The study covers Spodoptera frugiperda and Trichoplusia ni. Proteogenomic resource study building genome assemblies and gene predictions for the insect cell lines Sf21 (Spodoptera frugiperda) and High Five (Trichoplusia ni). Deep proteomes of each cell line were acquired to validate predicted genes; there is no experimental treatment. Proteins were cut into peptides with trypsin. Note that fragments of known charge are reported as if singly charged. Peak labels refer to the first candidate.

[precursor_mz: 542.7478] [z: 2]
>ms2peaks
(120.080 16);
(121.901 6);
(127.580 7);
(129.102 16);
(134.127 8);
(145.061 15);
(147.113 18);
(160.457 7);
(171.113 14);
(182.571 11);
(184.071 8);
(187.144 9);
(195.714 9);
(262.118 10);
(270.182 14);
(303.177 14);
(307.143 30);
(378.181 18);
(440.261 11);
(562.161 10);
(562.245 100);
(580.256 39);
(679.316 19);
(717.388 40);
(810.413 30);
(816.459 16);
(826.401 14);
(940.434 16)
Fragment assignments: imm. F = 120.08, y1-H2O+ = 129.10, b2+ = 145.06, y1+ = 147.11, b3-H2O+ = 184.07, internal-GGF = 262.12, y2+ = 307.14, y3+ = 378.18, y4-H2O+ = 562.25, y4+ = 580.26, y5+ = 679.32, y6+ = 826.40, y8+ = 940.43
Interpretation: GSGGFVW[Oxidation]AC[Carbamidomethyl]K
Confidence: fairly high
Close rivals: none close
PTMs: oxidation on W7 and carbamidomethylation on C9 | Mass error: +0.3 ppm | Order not shown by the fragments: G1-S2